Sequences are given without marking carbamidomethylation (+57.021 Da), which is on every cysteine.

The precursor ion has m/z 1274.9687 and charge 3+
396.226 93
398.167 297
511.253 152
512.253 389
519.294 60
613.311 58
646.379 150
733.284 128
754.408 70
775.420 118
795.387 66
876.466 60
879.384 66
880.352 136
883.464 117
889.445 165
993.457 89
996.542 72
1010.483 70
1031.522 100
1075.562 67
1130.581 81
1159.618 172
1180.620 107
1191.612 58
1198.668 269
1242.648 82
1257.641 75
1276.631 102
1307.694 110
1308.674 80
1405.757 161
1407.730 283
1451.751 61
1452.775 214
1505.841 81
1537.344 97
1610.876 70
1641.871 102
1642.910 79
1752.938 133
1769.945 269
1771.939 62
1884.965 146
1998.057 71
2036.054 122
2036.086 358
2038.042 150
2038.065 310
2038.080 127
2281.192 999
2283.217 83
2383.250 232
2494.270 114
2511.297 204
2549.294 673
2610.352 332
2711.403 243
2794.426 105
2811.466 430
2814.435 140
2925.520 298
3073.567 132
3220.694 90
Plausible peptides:
1. NTN(+0.98)GSQFFITTVETPWLDGAHVVFGEVVEGTELVK with an M+1 precursor: 85%
Calculated mass: 3820.8836 Da; Backbone bonds with an ion: 14 of 34; Protein match: Peptidyl-prolyl cis-trans isomerase (ppiA, A0ABY3Z806); Organism: Streptomyces rimosus; Measured neutral mass: 3821.884 Da (M+1 peak)
Marked peaks:
int(PWLD): 512.253
y6: 646.379
b7-NH3: 733.284
y7: 775.420
y17-H2O++: 876.466
b8-NH3: 880.352
y11: 1159.618
y22++: 1191.612
y13: 1405.757
y15: 1641.871
y17-NH3: 1752.938
y17: 1769.945
y18: 1884.965
y19: 1998.057
y21: 2281.192
y23-NH3: 2494.270
y23: 2511.297
y24: 2610.352
y25: 2711.403
y26-H2O: 2794.426
y27: 2925.520

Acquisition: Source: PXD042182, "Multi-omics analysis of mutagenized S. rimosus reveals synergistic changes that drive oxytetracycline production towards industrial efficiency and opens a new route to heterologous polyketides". The specimen is from Streptomyces rimosus subsp. rimosus. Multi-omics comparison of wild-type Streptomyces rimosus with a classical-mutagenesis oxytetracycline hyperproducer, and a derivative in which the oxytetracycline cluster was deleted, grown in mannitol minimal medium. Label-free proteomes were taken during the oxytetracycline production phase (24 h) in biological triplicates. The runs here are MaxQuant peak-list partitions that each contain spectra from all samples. Recorded for this sample: material: cells. Protein digestion was performed with trypsin. Instrument = Q Exactive HF. Where isotope peaks gave a fragment's charge, it was converted to its singly charged m/z.